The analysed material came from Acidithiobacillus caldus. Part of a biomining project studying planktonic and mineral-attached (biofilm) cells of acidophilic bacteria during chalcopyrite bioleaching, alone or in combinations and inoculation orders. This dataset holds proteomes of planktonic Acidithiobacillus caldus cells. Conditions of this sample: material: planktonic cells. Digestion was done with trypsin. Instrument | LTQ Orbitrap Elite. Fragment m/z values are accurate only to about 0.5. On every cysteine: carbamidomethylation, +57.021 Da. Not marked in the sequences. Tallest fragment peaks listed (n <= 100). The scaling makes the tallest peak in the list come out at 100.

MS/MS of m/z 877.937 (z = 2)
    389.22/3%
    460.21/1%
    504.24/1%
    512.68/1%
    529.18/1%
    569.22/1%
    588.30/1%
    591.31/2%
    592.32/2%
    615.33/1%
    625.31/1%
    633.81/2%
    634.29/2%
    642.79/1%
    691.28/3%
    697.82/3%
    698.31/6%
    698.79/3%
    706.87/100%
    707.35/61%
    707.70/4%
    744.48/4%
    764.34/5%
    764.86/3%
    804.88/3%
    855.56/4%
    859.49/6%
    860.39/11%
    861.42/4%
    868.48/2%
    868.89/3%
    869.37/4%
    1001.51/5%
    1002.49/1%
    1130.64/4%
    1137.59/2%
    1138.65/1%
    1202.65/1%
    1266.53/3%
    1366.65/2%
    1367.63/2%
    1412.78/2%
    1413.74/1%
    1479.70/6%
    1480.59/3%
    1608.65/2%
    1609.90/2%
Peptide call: INDPNAEEQRQALEK (99%)
Mods: none
Molecular formula: C72H119N23O28
Theoretical neutral mass: 1753.8595 Da
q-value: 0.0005
Source protein: Chaperone protein ClpB (clpB, A0A1E7YLA4)
Location: 149-163
Organism: Acidithiobacillus caldus
Observed mass: 1753.859 Da
Order not fixed by the main ion series: I1-N2, P4-A6, E8-Q9
Identified fragments:
- y3, 389.22
- y4, 460.21
- y5, 588.30
- y6, 744.48
- y8, 1001.51
- y9, 1130.64
- y12++, 706.87
- y13++, 764.34
- b6, 625.31
- b12, 1366.65
- b13, 1479.70
- b14, 1608.65
- b14++, 804.88
- y12-H2O++, 697.82
- precursor-H2O++, 868.89
- y8 M+1, 1002.49
- b12 M+1, 1367.63
- b13 M+1, 1480.59